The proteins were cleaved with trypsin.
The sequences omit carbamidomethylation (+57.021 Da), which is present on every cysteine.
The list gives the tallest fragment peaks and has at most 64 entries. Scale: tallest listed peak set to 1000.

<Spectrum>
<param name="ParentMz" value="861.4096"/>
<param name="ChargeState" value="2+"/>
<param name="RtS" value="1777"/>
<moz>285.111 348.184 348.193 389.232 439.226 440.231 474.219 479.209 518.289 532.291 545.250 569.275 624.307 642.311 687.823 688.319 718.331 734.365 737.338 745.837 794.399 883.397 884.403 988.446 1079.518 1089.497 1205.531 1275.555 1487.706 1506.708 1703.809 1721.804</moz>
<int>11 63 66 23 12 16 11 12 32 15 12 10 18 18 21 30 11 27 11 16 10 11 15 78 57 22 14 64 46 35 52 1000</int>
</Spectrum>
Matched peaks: [(348.193, "b3"), (439.226, "y3"), (518.289, "b5"), (545.250, "y9^2"), (642.311, "b12^2"), (687.823, "y12^2"), (688.319, "y12^2 isotope"), (734.365, "b7"), (988.446, "y8"), (1089.497, "y9"), (1275.555, "y11"), (1487.706, "y13"), (1721.804, "precursor")]
Leading candidate: SFIVADTPGHEEYTR
Estimated confidence: 99%
Mods: none
Elemental formula: C76H112N20O26
Calculated mass: 1720.8057 Da
Precursor mass error: -0.6 ppm
Intensity explained: 78%
Bond coverage: 7 of 14
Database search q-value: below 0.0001